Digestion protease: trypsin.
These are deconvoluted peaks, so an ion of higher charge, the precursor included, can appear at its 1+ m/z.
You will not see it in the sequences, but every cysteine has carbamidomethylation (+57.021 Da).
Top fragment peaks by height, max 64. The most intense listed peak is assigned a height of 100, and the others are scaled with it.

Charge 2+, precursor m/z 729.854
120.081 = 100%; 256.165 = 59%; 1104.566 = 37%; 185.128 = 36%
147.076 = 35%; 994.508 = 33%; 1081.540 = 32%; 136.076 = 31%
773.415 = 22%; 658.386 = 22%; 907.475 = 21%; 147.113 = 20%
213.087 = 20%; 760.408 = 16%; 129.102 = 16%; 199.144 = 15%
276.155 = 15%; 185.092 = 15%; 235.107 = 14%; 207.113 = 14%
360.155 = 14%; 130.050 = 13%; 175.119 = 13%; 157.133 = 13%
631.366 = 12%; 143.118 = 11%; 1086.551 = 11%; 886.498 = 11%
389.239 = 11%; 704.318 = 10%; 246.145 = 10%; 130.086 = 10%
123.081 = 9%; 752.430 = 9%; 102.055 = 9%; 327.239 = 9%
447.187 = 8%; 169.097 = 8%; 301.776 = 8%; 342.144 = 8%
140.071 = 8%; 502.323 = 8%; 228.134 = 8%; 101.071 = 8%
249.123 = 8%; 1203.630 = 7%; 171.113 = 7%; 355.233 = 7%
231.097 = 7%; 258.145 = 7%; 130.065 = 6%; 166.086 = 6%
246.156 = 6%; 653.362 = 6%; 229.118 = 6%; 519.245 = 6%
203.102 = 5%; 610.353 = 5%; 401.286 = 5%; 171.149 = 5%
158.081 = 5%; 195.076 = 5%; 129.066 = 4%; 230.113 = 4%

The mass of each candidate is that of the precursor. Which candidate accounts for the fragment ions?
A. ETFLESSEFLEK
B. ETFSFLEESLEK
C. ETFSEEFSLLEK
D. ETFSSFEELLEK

D, ETFSSFEELLEK. Counting the matched b and y ions gives 5 for A, 6 for B, 7 for C and 10 for D.

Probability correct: 0.99
Peak identities:
147.113: y1
276.155: y2
389.239: y3
502.323: y4
631.366: y5
760.408: y6
907.475: y7
994.508: y8
1081.540: y9
231.097: b2
129.102: y1-H2O
130.086: y1-NH3
258.145: y2-H2O
213.087: b2-H2O
360.155: b3-H2O
447.187: b4-H2O
102.055: a1
203.102: a2
519.245: int. FEEL
120.081: immonium F